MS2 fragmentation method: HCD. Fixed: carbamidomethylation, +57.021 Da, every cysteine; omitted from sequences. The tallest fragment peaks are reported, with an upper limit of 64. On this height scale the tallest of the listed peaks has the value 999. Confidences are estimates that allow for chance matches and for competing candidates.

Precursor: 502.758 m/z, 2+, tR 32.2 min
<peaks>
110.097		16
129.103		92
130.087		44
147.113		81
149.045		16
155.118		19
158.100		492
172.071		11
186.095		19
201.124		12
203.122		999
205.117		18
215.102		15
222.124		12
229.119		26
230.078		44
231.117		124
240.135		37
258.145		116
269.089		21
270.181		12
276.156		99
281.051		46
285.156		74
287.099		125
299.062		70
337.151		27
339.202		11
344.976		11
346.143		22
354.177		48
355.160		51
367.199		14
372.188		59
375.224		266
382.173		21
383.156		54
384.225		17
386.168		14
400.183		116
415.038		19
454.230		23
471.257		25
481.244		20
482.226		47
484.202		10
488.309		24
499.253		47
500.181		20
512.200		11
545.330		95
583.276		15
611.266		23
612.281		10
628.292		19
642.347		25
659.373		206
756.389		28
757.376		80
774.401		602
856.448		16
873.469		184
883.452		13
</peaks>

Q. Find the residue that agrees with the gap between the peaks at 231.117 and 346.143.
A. Observed difference: 115.026. Matching residue: aspartate (D). Residue mass: 115.027.

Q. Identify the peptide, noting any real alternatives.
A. MVDNGIVEK - confident, 99%

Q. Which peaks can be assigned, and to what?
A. 129.103 -> y1-H2O, 130.087 -> y1-NH3, 147.113 -> y1, 172.071 -> internal-NG, 201.124 -> internal-VE-CO, 203.122 -> a2, 215.102 -> internal-VD, 229.119 -> internal-VE, 230.078 -> internal-DN, 231.117 -> b2, 258.145 -> y2-H2O, 270.181 -> internal-GIV, 276.156 -> y2, 285.156 -> internal-NGI, 287.099 -> internal-DNG, 346.143 -> b3, 375.224 -> y3, 384.225 -> internal-NGIV, 386.168 -> internal-VDNG, 400.183 -> internal-DNGI, 488.309 -> y4, 500.181 -> b5-NH3, 545.330 -> y5, 612.281 -> b6-H2O, 642.347 -> y6-NH3, 659.373 -> y6, 756.389 -> y7-H2O, 757.376 -> y7-NH3, 774.401 -> y7, 856.448 -> y8-NH3, 873.469 -> y8

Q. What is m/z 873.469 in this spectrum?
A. The ion y8 accounts for m/z 873.469: the last 8 residues (VDNGIVEK), charge 1+.

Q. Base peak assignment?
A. The identity of the m/z 203.122 peak is a2: the first 2 residues (MV), charge 1+, minus CO.

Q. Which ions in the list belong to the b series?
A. b2 and b3.